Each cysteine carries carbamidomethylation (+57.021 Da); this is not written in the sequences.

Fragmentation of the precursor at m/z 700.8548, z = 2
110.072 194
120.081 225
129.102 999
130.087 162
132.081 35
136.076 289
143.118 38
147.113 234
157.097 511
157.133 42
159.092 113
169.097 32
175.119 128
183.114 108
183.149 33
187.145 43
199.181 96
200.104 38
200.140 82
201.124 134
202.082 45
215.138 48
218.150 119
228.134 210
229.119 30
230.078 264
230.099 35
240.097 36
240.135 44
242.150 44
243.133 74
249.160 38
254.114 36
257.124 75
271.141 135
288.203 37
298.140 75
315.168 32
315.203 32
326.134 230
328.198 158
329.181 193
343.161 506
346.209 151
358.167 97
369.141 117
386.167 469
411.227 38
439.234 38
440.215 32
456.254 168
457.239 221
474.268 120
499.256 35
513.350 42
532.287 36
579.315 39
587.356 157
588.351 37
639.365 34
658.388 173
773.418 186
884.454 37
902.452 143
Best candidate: [+43.0058]-LNDLEDALQQAK
Estimated confidence: 90%
Molecular formula: C58H97N17O23; Precursor error: +0.5 ppm; Share of listed intensity explained: 70%; Cleavages seen: 11 of 11; Source protein: Keratin, type II cytoskeletal 1 (KRT1, P04264); Measured neutral mass: 1399.695 Da; Order not shown by the fragments: none
Fragment annotation:
110.072 194 unassigned
120.081 225 unassigned
129.102 999 a1
130.087 162 y1-NH3
132.081 35 unassigned
136.076 289 unassigned
143.118 38 unassigned
147.113 234 y1
157.097 511 b1
157.133 42 unassigned
159.092 113 unassigned
169.097 32 unassigned
175.119 128 unassigned
183.114 108 unassigned
183.149 33 unassigned
187.145 43 unassigned
199.181 96 unassigned
200.104 38 internal-QA
200.140 82 y2-H2O
201.124 134 y2-NH3
202.082 45 internal-ND-CO
215.138 48 internal-LE-CO
218.150 119 y2
228.134 210 unassigned
229.119 30 internal-DL
230.078 264 internal-ND
230.099 35 unassigned
240.097 36 unassigned
240.135 44 unassigned
242.150 44 internal-LQ
243.133 74 internal-LE
249.160 38 unassigned
254.114 36 b2-NH3
257.124 75 internal-QQ
271.141 135 b2
288.203 37 unassigned
298.140 75 unassigned
315.168 32 unassigned
315.203 32 unassigned
326.134 230 unassigned
328.198 158 y3-H2O
329.181 193 y3-NH3
343.161 506 internal-NDL
346.209 151 y3
358.167 97 unassigned
369.141 117 b3-NH3
386.167 469 b3
411.227 38 unassigned
439.234 38 unassigned
440.215 32 unassigned
456.254 168 y4-H2O
457.239 221 y4-NH3
474.268 120 y4
499.256 35 b4
513.350 42 unassigned
532.287 36 unassigned
579.315 39 unassigned
587.356 157 y5
588.351 37 unassigned
639.365 34 unassigned
658.388 173 y6
773.418 186 y7
884.454 37 y8-H2O
902.452 143 y8

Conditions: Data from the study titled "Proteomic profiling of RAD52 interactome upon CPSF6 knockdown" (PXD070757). The specimen is from Homo sapiens. Experimental condition: strain: HEK293T; material: cells; genotype: control shRNA; extract: anti-FLAG immunoprecipitation. Protease: trypsin. Fragmentation by HCD; spectra measured on Q Exactive.